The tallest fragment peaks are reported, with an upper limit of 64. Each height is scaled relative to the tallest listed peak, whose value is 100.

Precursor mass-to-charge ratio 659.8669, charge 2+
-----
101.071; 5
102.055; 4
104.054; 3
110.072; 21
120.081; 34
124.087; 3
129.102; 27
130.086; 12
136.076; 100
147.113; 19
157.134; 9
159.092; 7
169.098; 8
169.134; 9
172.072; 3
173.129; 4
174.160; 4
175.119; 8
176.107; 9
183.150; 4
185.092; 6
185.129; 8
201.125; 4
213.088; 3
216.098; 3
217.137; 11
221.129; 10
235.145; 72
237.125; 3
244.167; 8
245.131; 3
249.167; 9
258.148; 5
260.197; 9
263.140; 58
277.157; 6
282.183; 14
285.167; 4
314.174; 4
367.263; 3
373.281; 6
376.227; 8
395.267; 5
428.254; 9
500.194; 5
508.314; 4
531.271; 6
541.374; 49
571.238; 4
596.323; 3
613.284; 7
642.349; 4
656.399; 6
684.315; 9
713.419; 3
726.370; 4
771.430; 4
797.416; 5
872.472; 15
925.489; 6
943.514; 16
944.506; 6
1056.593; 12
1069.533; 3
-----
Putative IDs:
1) VYLATDDPALLK 0.99
Elemental formula: C61H99N13O19
Matched intensity: 65%
Cleavages seen: 9 of 11
Assigned peaks: 147.113: y(1), 260.197: y(2), 373.281: y(3), 541.374: y(5), 656.399: y(6), 771.430: y(7), 872.472: y(8), 943.514: y(9), 1056.593: y(10), 263.140: b(2), 376.227: b(3), 129.102: y(1)-H2O, 130.086: y(1)-NH3, 245.131: b(2)-H2O, 235.145: a(2), 157.134: internal LA-CO, 169.098: internal PA, 185.092: internal DP-CO, 185.129: internal LA, 213.088: internal DP, 277.157: internal YL, 282.183: internal PAL, 395.267: internal PALL, 136.076: imm(Y)

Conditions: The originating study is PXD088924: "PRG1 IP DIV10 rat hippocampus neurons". Sample organism: Rattus norvegicus. The sample: material: primary hippocampal neurons, immunoprecipitate; time: 10 days in vitro. The proteins had been digested by trypsin. Which instrument? Q Exactive HF-X. Fragments with a clear isotope pattern were recalculated as singly charged ions.